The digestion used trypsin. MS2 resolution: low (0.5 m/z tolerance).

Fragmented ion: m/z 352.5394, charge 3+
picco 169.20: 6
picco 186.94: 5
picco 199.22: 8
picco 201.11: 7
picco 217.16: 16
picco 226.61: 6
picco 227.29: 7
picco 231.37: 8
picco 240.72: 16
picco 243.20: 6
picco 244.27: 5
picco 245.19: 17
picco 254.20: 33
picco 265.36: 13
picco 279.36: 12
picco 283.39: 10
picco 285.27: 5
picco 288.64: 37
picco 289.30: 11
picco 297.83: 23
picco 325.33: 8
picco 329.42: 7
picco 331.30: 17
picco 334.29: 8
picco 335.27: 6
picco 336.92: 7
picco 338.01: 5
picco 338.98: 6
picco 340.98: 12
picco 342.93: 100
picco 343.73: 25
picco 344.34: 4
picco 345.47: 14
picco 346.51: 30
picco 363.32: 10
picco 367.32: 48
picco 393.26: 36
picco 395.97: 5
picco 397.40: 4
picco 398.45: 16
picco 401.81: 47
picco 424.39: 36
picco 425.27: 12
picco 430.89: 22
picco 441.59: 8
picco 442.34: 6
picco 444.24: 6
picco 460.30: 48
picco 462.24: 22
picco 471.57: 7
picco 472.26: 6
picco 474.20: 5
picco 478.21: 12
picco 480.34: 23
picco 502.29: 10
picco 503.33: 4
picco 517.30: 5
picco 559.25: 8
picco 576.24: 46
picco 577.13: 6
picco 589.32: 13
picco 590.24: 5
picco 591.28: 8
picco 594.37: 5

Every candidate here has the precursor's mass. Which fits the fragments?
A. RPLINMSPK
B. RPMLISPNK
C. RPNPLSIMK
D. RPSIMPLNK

RPLINMSPK, labeled A. Match counts for b and y ions: 15 for A, 4 for B, 6 for C and 6 for D.

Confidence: very strong
Matched peaks: 240.72: b4++; 254.20: b2; 288.64: y5++; 297.83: b5++; 331.30: y3; 345.47: y6++; 346.51: precursor-H2O+++; 363.32: b6++; 367.32: b3; 401.81: y7++; 462.24: y4; 480.34: b4; 559.25: y5-NH3; 576.24: y5; 577.13: y5 isotope; 594.37: b5